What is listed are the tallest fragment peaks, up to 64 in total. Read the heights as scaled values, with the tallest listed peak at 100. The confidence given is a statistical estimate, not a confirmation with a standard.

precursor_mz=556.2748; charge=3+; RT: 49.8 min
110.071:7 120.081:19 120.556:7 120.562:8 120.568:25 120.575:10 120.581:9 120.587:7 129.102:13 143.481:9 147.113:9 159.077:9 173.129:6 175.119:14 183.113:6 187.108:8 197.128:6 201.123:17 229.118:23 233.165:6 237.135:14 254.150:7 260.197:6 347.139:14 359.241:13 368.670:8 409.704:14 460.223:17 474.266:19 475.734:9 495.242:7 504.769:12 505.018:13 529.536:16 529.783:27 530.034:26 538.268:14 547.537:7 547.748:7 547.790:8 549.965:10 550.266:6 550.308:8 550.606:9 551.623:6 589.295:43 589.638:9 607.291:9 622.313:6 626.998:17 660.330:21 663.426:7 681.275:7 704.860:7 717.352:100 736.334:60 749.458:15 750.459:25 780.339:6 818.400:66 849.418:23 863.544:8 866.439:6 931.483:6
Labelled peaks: 717.352 = y7, 818.400 = y8, 736.334 = b5, 589.295 = y5, 849.418 = b6, 660.330 = y6, 120.081 = imm F, 474.266 = y4, 460.223 = b3, 347.139 = b2, 409.704 = y8(2+), 175.119 = y1, 359.241 = y3, 607.291 = b4, 550.606 = prec-H2O(3+) iso1, 159.077 = int TG, 475.734 = b7(2+), 368.670 = b5(2+), 495.242 = b8-H2O(2+), 550.266 = prec-H2O(3+), 931.483 = y9
Interpretation: C(+57.02)K(+58.01)LFEITGADDAIR
Reliability: 0.75
Alternative assignments: -
Neutral mass: 1665.803 Da

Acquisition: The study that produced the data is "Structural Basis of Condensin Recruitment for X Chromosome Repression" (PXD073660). Source organism: Caenorhabditis elegans. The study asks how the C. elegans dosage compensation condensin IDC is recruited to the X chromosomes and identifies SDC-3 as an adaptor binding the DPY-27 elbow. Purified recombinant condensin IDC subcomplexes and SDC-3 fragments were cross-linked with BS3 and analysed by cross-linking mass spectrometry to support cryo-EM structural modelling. Recorded for this sample: treatment: BS3 cross-linking; dose: 0.5 mM BS3; extract: in-gel trypsin digest of cross-linked bands. Digested with trypsin. Instrument for these spectra: Orbitrap Ascend.